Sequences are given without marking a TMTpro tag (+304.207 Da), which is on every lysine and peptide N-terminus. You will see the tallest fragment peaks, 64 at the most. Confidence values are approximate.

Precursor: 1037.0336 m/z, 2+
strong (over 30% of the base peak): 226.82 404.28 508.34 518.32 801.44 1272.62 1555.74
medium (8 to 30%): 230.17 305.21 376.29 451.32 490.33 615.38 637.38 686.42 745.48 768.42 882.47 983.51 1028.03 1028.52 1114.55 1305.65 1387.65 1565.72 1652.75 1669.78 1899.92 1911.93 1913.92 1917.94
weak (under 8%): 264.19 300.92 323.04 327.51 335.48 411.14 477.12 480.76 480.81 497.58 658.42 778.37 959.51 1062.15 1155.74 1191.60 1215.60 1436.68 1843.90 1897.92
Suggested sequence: VNPADGTMTNMEGK, probability 0.99
PTMs: only the fixed ones; Elemental formula: C74[13C]14H147N19[15N]4O29S2; Precursor error: -0.1 ppm; Protein match: 5'-nucleotidase (Bd3551, Q6MHJ1); Residues: 259-272; Observed mass: 2072.053 Da; Residues the ladder does not order: none
Peaks accounted for:
* 451.32 = y1 +K
* 508.34 = y2 +G
* 637.38 = y3 +E
* 768.42 = y4 +M
* 882.47 = y5 +N
* 983.51 = y6 +T
* 1114.55 = y7 +M
* 1215.60 = y8 +T
* 1272.62 = y9 +G
* 1387.65 = y10 +D
* 1555.74 = y12 +PA
* 778.37 = y12(2+)
* 1669.78 = y13 +N
* 404.28 = b1 +V
* 518.32 = b2 +N
* 615.38 = b3 +P
* 686.42 = b4 +A
* 801.44 = b5 +D
* 959.51 = b7 +GT
* 1191.60 = b9 +MT
* 1305.65 = b10 +N
* 1436.68 = b11 +M
* 1565.72 = b12 +E
* 1652.75 = y13-17
* 376.29 = a1
* 490.33 = a2
* 658.42 = a4
* 1028.03 = parent-18(2+)
* 1028.52 = parent-17(2+)
* 305.21 = cleaved tag

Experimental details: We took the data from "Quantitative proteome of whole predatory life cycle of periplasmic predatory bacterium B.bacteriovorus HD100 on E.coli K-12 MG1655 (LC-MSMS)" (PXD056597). The biological source of the sample is Bdellovibrio bacteriovorus HD100. Sample details: strain: HD100 and K-12 MG1655; material: cell pellet; genotype: wild type; medium: Ca/HEPES buffer. Protein cleavage by trypsin. Note that the instrument was Orbitrap Fusion Lumos.